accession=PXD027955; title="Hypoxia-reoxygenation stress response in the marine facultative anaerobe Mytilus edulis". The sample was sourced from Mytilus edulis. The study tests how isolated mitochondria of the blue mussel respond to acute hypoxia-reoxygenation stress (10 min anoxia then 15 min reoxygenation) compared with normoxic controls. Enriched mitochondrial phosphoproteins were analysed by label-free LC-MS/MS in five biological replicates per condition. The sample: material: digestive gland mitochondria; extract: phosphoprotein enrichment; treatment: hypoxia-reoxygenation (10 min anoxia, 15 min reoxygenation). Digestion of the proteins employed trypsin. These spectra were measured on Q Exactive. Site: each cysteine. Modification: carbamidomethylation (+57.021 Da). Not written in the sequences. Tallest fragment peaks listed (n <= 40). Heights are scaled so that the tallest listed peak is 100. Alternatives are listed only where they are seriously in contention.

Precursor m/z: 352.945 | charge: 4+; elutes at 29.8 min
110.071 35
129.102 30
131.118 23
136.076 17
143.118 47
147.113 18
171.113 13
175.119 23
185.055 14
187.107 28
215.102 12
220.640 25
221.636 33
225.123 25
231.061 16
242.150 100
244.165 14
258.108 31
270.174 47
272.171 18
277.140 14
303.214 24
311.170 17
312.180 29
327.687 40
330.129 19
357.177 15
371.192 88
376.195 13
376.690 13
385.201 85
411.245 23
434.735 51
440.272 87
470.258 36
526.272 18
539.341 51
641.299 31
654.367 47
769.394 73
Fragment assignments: y1 = 147.11 | y2 = 303.21 | y3 = 440.27 | y3^2 = 220.64 | y4 = 539.34 | y4^2 = 270.17 | y5 = 654.37 | y5^2 = 327.69 | y6 = 769.39 | y6^2 = 385.20 | y7^2 = 434.74 | b2 = 242.15 | b3 = 371.19 | b4 = 470.26 | y1-H2O = 129.10 | y6-H2O^2 = 376.20 | y6-NH3^2 = 376.69 | b2-NH3 = 225.12 | int(VA-CO) = 143.12 | int(VA) = 171.11 | int(VD-CO) = 187.11 | int(VD) = 215.10 | int(DD) = 231.06 | int(QE) = 258.11 | int(VDD) = 330.13 | int(QEV) = 357.18 | imm(H) = 110.07
Hits:
1) IQEVAVDDVHRK (confidence 99%)
PTMs: none
Molecular formula: C60H101N19O20
Calculated monoisotopic mass: 1407.7470 Da
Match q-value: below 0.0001
Residues the ladder does not order: I1-Q2